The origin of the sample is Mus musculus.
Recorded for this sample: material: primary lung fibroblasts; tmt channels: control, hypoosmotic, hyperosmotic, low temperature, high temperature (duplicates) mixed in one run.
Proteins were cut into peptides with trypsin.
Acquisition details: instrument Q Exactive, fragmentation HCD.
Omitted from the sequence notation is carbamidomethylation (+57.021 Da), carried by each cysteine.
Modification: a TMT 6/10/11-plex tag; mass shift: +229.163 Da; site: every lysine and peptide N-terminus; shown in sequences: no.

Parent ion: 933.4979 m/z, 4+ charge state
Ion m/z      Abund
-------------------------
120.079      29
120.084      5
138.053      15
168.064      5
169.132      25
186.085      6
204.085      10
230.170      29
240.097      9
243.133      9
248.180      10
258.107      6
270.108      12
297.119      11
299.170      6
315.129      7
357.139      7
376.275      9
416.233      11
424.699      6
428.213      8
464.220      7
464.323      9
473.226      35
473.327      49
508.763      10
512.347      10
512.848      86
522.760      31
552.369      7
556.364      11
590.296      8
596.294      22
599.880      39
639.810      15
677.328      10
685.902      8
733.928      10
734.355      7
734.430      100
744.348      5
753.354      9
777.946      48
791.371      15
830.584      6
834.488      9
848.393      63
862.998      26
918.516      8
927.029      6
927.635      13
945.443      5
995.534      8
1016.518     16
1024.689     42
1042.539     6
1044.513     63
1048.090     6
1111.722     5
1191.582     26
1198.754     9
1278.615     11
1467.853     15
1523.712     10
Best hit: ADSSSGGGPVFSSTGILEQGLSPGDSSPPKPK (confidence 0.99)
Mods: only the fixed ones | Elemental formula: C154[13C]12H267N38[15N]3O55 | Precursor mass error: -1.2 ppm | Share of listed intensity explained: 78% | Bond coverage: 25 of 31 | Protein: Rho GTPase-activating protein 17 (Arhgap17, Q3UIA2) | Location: 549-580 | Neutral mass: 3729.962 Da
What each peak is: 376.275 [y(1) +K]; 473.327 [y(2) +P]; 830.584 [y(3) +K]; 927.635 [y(4) +P]; 464.323 [y(4)^2+]; 1024.689 [y(5) +P]; 512.848 [y(5)^2+]; 1111.722 [y(6) +S]; 556.364 [y(6)^2+]; 1198.754 [y(7) +S]; 599.880 [y(7)^2+]; 685.902 [y(9)^2+ +GD]; 1467.853 [y(10) +P]; 734.430 [y(10)^2+]; 777.946 [y(11)^2+ +S]; 834.488 [y(12)^2+ +L]; 862.998 [y(13)^2+ +G]; 927.029 [y(14)^2+ +Q]; 1048.090 [y(16)^2+ +LE]; 416.233 [b(2) +AD]; 590.296 [b(4) +SS]; 677.328 [b(5) +S]; 734.355 [b(6) +G]; 791.371 [b(7) +G]; 848.393 [b(8) +G]; 945.443 [b(9) +P]; 1044.513 [b(10) +V]; 1191.582 [b(11) +F]; 1278.615 [b(12) +S]; 1523.712 [b(15) +STG]; 918.516 [y(14)-17^2+]; 1016.518 [a(10)]; 186.085 [internal QG]; 240.097 [internal EQ-18]; 243.133 [internal LE]; 258.107 [internal EQ]; 270.108 [internal PGD]; 297.119 [internal EQG-18]; 299.170 [internal QGL]; 315.129 [internal EQG]; 357.139 [internal SPGD]; 428.213 [internal LEQG]; 552.369 [internal PPK]; 120.079 [imm(F)]; 230.170 [intact tag]